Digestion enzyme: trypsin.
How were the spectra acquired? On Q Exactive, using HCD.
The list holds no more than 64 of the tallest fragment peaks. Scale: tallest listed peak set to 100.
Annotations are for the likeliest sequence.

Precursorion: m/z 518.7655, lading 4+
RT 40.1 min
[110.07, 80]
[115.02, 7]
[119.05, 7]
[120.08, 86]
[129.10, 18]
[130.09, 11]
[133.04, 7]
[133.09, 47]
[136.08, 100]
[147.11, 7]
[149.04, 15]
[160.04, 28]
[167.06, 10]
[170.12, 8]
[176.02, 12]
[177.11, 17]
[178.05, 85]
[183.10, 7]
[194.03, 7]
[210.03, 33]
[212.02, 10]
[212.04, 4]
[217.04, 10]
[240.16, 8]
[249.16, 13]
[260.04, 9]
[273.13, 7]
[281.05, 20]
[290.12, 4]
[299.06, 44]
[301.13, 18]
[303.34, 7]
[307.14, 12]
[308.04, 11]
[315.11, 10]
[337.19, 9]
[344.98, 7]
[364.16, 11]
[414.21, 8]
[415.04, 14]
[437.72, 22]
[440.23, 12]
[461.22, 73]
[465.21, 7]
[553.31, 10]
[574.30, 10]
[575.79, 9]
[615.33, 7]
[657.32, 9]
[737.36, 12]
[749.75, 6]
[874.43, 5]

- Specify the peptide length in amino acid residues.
  Number of residues: 16.

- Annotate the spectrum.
    147.11 y1 +K
  307.14 y2 +C[Carbamidomethyl]
  364.16 y3 +G
  461.22 y4 +P
  574.30 y5 +I
  737.36 y6 +Y
  874.43 y7 +H
  437.72 y7++
  575.79 y9++ +LY
  657.32 y10++ +Y
  129.10 y1-H2O
  130.09 y1-NH3
  273.13 int YH-CO
  301.13 int YH
  315.11 int PGC[Carbamidomethyl]
  414.21 int LYH
  110.07 Imm-H
  120.08 Imm-F
  133.04 Imm-C(cam)
  136.08 Imm-Y

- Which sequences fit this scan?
  NDIRIFYLYHYIPGC[Carbamidomethyl]K - 99%

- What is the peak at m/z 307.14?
  The peak at m/z 307.14 is y2: the last 2 residues (CK), charge 1+.

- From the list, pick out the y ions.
  y1, y2, y3, y4, y5, y6, y7, y9 and y10.